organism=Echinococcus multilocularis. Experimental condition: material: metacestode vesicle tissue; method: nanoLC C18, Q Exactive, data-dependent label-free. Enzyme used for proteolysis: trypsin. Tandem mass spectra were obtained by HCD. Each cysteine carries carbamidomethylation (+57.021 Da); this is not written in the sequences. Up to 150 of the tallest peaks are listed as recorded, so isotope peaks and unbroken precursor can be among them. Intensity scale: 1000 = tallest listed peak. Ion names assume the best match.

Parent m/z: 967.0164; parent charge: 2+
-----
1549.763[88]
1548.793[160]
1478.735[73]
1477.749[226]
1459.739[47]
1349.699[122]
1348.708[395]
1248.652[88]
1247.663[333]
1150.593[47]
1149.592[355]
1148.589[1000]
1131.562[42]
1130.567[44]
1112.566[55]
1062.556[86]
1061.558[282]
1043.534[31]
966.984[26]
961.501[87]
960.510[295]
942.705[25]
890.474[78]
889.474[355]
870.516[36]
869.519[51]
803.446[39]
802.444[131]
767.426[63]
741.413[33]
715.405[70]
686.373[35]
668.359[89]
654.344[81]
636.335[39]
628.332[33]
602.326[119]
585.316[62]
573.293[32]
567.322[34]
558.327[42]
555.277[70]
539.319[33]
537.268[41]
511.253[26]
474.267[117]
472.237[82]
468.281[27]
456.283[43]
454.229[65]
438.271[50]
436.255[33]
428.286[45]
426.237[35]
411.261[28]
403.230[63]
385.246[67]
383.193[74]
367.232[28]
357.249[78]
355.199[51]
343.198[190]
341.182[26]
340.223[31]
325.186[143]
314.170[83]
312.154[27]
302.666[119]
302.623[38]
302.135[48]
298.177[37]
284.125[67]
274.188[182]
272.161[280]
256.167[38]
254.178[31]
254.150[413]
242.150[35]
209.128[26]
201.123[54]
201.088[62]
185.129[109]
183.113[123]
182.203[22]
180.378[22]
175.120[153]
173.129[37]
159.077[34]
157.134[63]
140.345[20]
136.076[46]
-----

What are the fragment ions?
* 175.120 = y1
* 274.188 = y2
* 403.230 = y3
* 474.267 = y4
* 602.326 = y5
* 715.405 = y6
* 802.444 = y7
* 889.474 = y8
* 960.510 = y9
* 1061.558 = y10
* 1148.589 = y11
* 1247.663 = y12
* 1348.708 = y13
* 1477.749 = y14
* 1548.793 = y15
* 201.123 = b2
* 272.161 = b3
* 385.246 = b4
* 456.283 = b5
* 686.373 = b7
* 183.113 = b2-H2O
* 254.150 = b3-H2O
* 367.232 = b4-H2O
* 438.271 = b5-H2O
* 668.359 = b7-H2O
* 767.426 = b8-H2O
* 173.129 = a2
* 357.249 = a4
* 428.286 = a5
* 157.134 = internal AL-CO
* 159.077 = internal SA
* 185.129 = internal AL
* 201.088 = internal AE
* 242.150 = internal LQ
* 256.167 = internal ALA
* 284.125 = internal AET-H2O
* 302.135 = internal AET
* 314.170 = internal LAE
* 343.198 = internal SALA
* 803.446 = y7 13C
* 890.474 = y8 13C
* 1062.556 = y10 13C
* 1149.592 = y11 13C
* 1150.593 = y11 13C2

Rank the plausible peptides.
LSALAETVSTASSLQAEVR (prob. 0.99)

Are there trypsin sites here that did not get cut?
No site was missed.

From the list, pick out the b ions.
b2, b3, b4, b5 and b7.